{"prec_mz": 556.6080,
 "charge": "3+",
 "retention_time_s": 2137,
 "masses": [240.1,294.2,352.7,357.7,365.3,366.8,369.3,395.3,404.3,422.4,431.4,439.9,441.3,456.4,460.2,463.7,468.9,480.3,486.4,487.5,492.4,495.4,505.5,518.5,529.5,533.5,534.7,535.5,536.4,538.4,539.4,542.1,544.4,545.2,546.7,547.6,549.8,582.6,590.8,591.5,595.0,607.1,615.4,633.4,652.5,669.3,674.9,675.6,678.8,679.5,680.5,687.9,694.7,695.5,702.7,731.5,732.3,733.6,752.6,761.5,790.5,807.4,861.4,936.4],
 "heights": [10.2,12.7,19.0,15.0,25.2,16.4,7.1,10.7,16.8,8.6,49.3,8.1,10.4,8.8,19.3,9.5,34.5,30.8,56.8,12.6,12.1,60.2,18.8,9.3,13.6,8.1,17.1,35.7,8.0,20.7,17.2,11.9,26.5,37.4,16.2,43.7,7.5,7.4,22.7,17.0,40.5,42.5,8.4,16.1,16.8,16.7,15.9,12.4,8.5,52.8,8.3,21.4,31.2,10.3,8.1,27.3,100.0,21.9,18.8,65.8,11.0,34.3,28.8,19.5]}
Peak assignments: 294.2 = y2+ +FK, 365.3 = y3+ +A, 480.3 = y4+ +D, 679.5 = y6+ +QA, 807.4 = y7+ +Q, 404.3 = y7++, 936.4 = y8+ +E, 468.9 = y8++, 518.5 = y9++ +V, 732.3 = b6+, 366.8 = b6++, 861.4 = b7+ +E, 431.4 = b7++, 495.4 = b8++ +Q, 595.0 = b10++ +QA, 652.5 = b11++ +D, 687.9 = b12++ +A, 761.5 = b13++ +F, 422.4 = b7-H2O++, 486.4 = b8-H2O++, 633.4 = b5+ or y11++, 680.5 = y6+ iso1
Possible identities: {"M[Oxidation]VRETVEQQADAFK": "very high, 99%"}
Modifications: oxidation on M1
Elemental formula: C70H114N20O25S
Monoisotopic mass: 1666.7985 Da
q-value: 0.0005
Neutral mass: 1666.802 Da
Order not fixed by the main ion series: M1-T5, Q9-A10

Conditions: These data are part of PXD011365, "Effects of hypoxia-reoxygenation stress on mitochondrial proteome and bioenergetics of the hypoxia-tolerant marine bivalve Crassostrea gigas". In terms of species, the sample is from Magallana gigas. Conditions of this sample: material: gill mitochondria. Cleaved with trypsin. Fragmentation: CID. Fragment tolerance: 0.5 m/z.